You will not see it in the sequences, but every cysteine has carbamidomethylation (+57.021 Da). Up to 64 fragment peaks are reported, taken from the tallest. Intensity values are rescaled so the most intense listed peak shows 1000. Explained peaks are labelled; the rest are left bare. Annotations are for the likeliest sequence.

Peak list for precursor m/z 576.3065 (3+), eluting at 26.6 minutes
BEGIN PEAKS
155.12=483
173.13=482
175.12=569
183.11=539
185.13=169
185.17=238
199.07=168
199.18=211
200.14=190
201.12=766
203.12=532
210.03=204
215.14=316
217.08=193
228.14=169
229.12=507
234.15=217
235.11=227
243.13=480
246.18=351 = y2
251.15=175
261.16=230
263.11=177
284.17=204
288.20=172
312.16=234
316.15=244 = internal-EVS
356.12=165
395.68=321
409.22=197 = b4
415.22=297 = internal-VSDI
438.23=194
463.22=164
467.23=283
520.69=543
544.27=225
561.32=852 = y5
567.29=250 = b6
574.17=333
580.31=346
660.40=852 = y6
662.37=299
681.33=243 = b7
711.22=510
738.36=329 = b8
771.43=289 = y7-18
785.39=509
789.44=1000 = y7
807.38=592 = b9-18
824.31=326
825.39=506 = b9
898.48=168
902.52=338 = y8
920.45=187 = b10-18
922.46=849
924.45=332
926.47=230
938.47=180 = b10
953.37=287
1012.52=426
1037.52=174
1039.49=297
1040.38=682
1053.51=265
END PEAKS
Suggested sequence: GLTHSANGSLEVSDIVK
How sure: confident, 99%
PTMs: none
Molecular formula: C73H123N21O27
Calculated mass: 1725.8897 Da
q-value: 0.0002
Neutral mass: 1725.898 Da
Stretches of unproven order: G1-H4, S5-A6, S13-I15, V16-K17

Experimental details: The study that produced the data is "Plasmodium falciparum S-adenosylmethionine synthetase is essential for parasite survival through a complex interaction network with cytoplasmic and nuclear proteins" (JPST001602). The sample: organism: Plasmodium falciparum; strain: NF54; extract: streptavidin pull-down of biotinylated proteins; method: nanoLC-MS/MS Orbitrap Exploris 480 DDA positive mode. Digestion protease: trypsin. Frag. method: HCD.